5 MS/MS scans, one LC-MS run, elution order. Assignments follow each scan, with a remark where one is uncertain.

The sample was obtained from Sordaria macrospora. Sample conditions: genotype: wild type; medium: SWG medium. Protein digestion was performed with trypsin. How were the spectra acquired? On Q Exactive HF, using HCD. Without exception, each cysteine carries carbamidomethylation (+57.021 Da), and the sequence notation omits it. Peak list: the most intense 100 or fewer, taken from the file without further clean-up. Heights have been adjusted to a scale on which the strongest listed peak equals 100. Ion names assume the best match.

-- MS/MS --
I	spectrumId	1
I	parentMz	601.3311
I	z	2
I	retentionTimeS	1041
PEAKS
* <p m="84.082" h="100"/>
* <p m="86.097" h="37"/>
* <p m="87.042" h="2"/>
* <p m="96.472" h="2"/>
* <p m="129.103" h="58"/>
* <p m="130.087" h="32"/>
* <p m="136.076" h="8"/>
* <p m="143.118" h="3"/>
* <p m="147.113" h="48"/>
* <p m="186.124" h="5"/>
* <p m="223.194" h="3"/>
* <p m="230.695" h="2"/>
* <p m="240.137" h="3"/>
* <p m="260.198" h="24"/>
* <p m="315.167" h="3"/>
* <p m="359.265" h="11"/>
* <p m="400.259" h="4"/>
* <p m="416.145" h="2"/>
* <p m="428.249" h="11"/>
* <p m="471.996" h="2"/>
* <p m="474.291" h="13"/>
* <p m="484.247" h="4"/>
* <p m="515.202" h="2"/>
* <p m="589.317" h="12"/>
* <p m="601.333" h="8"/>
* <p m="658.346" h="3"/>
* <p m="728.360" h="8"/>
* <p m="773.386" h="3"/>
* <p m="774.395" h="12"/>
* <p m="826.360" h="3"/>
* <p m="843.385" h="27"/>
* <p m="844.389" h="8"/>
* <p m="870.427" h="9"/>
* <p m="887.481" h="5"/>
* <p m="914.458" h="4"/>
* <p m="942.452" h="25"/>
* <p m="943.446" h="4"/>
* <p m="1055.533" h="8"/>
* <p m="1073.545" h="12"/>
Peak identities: immonium K-NH3 84.082, immonium L/I 86.097, y1-H2O 129.103, y1-NH3 130.087, y1 147.113, b2 186.124, y2 260.198, b3 315.167, y3 359.265, b4 428.249, y4 474.291, y5 589.317, b7 728.360, y7 774.395, b8-NH3 826.360, b8 843.385, b8 iso1 844.389, y8 887.481, a9 914.458, b9 942.452, b10 1055.533, y10 1073.545
Best match: KGELGQN[Deamidated]DVIK - confident

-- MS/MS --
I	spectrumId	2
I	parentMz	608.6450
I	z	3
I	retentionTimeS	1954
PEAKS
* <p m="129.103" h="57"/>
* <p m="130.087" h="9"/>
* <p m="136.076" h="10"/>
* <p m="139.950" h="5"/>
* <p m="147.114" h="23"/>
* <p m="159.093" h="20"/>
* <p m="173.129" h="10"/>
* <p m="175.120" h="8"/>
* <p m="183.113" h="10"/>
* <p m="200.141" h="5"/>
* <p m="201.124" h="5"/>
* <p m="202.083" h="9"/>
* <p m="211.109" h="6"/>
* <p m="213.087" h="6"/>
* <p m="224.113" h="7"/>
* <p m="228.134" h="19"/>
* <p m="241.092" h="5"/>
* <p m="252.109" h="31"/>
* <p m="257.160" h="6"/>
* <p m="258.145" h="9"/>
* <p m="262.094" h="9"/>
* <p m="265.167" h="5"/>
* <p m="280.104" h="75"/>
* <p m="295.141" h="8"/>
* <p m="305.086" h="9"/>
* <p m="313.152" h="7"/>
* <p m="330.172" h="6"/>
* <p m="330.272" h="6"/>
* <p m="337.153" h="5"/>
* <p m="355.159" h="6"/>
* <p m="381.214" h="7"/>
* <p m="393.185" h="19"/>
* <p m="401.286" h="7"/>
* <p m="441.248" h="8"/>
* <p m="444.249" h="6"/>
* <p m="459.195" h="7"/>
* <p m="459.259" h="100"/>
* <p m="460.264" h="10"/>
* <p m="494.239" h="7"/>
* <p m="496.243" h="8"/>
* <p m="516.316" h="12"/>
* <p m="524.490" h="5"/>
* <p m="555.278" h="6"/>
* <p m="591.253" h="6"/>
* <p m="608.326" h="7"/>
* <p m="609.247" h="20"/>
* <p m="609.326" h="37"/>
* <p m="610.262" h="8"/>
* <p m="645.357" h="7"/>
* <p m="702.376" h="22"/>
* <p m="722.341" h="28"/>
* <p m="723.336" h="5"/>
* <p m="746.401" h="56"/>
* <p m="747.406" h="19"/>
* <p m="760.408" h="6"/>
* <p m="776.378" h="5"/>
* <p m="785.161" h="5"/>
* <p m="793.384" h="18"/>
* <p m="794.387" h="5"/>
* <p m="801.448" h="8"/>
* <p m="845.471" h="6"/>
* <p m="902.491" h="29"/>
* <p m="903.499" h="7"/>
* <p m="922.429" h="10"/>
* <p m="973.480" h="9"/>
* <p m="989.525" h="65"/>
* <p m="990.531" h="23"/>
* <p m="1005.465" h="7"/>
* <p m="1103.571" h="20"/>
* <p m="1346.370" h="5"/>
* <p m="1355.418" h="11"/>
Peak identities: y1-H2O 129.103, y1-NH3 130.087, y1 147.114, internal TV-CO 173.129, internal TV-H2O 183.113, internal TV 201.124, internal DP 213.087, a2 252.109, y2-H2O 257.160, y2-NH3 258.145, b2-H2O 262.094, b2 280.104, internal PSQ-H2O 295.141, internal PSQ 313.152, b3 393.185, y4-H2O 441.248, internal TVKD 444.249, y4 459.259, y4 iso1 460.264, b4 494.239, b5-H2O 591.253, y6 702.376, b6 722.341, b7 793.384, b7 iso1 794.387, y7 801.448, y8 902.491, y8 iso1 903.499, b8 922.429, b9-H2O 1005.465
Best match: [Formyl]-NHLTDLAETVKDPSQK - fairly confident
Taxon: Sordaria macrospora

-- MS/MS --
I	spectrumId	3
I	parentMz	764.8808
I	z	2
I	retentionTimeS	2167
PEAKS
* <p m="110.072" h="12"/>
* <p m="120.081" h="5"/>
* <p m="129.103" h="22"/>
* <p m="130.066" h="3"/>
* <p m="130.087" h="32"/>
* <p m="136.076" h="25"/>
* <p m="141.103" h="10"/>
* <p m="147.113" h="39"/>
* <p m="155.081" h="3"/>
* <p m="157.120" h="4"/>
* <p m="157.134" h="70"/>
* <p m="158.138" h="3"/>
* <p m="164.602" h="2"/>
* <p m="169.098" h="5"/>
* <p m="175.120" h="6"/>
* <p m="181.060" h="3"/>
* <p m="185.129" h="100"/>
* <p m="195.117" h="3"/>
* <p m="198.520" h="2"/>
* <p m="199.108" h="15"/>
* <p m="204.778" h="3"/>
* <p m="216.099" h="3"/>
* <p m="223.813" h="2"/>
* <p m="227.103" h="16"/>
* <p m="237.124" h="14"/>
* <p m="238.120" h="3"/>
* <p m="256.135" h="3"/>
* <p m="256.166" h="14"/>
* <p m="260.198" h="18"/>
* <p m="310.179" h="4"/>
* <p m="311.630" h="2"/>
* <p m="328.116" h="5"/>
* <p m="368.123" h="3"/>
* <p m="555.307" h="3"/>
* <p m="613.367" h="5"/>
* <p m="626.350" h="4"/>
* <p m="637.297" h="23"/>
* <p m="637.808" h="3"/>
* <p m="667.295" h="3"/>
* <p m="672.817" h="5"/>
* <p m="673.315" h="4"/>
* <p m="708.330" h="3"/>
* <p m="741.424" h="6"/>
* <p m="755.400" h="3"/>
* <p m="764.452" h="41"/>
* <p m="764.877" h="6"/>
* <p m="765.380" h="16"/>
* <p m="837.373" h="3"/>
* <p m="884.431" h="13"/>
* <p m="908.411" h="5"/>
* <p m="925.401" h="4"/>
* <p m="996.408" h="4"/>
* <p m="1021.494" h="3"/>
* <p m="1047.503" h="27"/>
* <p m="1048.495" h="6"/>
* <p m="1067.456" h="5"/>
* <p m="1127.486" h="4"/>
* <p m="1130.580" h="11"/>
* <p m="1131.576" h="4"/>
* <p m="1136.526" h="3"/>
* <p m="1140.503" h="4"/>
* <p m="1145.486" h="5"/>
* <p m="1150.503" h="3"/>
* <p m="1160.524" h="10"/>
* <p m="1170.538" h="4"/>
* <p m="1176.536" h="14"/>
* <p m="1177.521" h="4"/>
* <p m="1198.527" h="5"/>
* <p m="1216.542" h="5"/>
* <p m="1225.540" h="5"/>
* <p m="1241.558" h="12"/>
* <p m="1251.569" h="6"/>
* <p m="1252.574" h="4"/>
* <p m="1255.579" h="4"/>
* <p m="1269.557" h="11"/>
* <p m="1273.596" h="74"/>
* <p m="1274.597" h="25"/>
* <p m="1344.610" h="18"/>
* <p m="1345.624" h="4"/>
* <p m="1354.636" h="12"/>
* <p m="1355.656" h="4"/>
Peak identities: y1-H2O 129.103, y1-NH3 130.087, immonium Y 136.076, internal AP-CO 141.103, y1 147.113, a2 157.134, a2 iso1 158.138, internal AP 169.098, b2 185.129, internal PE-CO 199.108, internal PE 227.103, b3 256.166, y2 260.198, y11 2+ 637.297, y12 2+ 672.817, y12 2+ iso1 673.315, y7 755.400, parent 2+ 764.877, y8 884.431, b8 925.401, y9 1047.503, b10 1067.456, b11-H2O 1150.503, y10 1176.536, b12-H2O 1251.569, b12-H2O iso1 1252.574, y11-H2O 1255.579, b12 1269.557, y11 1273.596, y11 iso1 1274.597, y12 1344.610, y12 iso1 1345.624
Best match: ALAPEYEEAATTLK with a sodium ion in place of a proton (+21.982 Da) (unlocalised) - fairly confident
Taxon: Sordaria macrospora

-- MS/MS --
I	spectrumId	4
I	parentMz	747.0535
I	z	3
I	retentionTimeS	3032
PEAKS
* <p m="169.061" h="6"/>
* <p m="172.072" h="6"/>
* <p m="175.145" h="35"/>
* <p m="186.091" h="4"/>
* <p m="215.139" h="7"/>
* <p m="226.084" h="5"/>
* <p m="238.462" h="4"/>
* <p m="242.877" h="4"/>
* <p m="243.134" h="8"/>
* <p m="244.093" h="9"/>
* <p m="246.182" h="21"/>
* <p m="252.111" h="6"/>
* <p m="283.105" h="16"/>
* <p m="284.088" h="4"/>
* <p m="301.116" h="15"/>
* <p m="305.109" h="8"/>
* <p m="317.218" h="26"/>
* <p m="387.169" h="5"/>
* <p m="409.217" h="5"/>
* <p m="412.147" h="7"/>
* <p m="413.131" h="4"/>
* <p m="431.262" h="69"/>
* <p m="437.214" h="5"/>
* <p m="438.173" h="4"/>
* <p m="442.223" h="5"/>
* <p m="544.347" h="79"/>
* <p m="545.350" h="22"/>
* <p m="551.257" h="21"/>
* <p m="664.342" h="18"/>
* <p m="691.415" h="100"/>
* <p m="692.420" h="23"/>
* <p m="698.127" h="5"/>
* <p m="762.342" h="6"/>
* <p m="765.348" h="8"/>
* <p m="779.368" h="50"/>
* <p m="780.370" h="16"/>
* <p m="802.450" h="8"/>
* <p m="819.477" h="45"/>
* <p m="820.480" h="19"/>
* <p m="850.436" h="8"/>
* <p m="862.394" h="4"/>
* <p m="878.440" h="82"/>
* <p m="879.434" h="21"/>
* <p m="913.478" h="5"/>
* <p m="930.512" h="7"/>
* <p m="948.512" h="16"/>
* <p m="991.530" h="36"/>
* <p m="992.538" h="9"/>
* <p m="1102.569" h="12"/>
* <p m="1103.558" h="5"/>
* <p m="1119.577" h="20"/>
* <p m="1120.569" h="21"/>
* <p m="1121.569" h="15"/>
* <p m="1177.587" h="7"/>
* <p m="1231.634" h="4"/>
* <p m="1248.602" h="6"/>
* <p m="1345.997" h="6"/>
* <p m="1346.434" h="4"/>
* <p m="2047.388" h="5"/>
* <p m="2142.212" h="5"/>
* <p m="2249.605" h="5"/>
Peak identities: y7 878.440, b11-NH3 1102.569, y9-NH3 1103.558, b11 1119.577, y9 1120.569, y9 iso1 1121.569
Best match: AAPSVDAKIHELQ[Deamidated]M[Oxidation]DLERAK - tentative

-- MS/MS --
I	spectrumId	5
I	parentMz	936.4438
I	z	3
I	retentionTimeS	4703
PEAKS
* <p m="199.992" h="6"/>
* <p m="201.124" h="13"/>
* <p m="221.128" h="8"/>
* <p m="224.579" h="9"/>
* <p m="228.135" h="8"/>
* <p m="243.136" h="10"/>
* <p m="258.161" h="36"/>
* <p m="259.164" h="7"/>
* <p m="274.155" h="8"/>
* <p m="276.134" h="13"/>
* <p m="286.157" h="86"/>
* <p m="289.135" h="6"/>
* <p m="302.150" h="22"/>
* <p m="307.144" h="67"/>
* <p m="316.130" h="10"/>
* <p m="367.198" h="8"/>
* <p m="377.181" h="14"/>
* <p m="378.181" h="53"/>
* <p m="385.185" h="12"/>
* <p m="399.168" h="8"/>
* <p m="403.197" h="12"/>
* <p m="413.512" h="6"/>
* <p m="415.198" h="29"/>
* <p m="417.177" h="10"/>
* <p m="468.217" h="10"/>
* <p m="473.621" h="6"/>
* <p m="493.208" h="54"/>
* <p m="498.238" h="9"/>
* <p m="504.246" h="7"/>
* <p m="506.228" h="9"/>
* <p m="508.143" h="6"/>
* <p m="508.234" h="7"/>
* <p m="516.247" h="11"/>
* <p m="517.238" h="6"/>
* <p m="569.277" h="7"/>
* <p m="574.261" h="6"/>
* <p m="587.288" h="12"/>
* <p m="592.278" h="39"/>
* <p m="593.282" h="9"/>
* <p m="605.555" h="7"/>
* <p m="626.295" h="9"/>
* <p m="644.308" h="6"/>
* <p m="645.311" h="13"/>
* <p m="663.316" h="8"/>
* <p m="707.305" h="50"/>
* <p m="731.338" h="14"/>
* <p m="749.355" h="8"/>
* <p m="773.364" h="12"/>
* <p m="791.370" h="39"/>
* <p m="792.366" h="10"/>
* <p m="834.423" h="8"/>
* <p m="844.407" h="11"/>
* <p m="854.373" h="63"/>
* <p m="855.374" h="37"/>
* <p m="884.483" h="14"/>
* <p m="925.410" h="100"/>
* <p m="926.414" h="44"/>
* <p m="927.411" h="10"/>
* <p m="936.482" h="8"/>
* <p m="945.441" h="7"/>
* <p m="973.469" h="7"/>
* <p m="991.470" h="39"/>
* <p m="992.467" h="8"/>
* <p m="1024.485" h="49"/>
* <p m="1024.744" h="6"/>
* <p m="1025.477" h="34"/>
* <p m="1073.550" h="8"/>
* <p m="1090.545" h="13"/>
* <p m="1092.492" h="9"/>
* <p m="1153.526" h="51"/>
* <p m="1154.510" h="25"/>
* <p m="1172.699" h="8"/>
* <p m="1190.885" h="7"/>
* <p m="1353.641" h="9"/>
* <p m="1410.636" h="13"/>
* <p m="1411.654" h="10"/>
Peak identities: internal SL 201.124, internal LE 243.136, a2 258.161, a2 iso1 259.164, internal FQ 276.134, b2 286.157, y2-H2O 289.135, internal PGF 302.150, y2 307.144, internal WE 316.130, internal TFQ 377.181, y3 378.181, internal WET-H2O 399.168, internal PGFT 403.197, b3 415.198, internal WET 417.177, y4 493.208, b4-H2O 498.238, internal PGFTT 504.246, internal ETFQ 506.228, b4 516.247, y5-H2O 574.261, y5 592.278, y5 iso1 593.282, b5-H2O 645.311, b5 663.316, y6 707.305, b6-H2O 773.364, b6 791.370, b6 iso1 792.366, y7 854.373, y7 iso1 855.374, y8 925.410, y8 iso1 926.414, y8 iso2 927.411, b8 945.441, y9 1024.485, y10 1153.526, y12 1353.641
Best match: VWETFQPGFTTTGSLEVAFDVDACK as its M+2 isotope - confident
Taxon: Sordaria macrospora